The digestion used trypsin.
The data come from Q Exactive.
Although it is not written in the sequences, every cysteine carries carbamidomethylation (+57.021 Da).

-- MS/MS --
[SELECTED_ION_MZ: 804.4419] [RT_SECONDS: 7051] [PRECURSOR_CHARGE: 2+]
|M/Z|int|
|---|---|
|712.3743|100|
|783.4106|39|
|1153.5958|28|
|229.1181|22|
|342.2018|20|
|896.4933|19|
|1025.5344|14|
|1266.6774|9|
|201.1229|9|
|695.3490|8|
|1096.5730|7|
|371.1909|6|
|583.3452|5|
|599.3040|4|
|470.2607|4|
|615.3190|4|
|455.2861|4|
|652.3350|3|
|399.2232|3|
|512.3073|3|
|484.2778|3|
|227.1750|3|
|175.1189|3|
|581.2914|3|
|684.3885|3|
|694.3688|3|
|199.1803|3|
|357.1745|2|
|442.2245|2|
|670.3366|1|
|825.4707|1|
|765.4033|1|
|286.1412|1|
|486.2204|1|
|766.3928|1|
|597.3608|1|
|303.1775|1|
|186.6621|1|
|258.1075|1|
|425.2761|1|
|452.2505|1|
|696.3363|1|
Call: DIILGAEIAPPSQQR
Probability: 99%
Modifications: none | Elemental formula: C70H118N20O23 | Precursor mass error: +0.9 ppm | Cleavages seen: 9 of 14 | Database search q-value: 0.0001 | Observed mass: 1606.869 Da | Residues whose order the peaks leave open: D1-I2, E7-I8, A9-P10, P11-Q13
Explained peaks: y1 (175.1189); y2 (303.1775); y5 (615.3190); y7 (783.4106); y9 (1025.5344); y10 (1096.5730); y11 (1153.5958); y12 (1266.6774); b2 (229.1181); b3 (342.2018); b4 (455.2861); b5 (512.3073); b6 (583.3452); b8 (825.4707); y6-NH3 (695.3490); y7-H2O (765.4033); a2 (201.1229); int. II-CO (199.1803); int. II (227.1750); int. GAE (258.1075); int. LGAE (371.1909)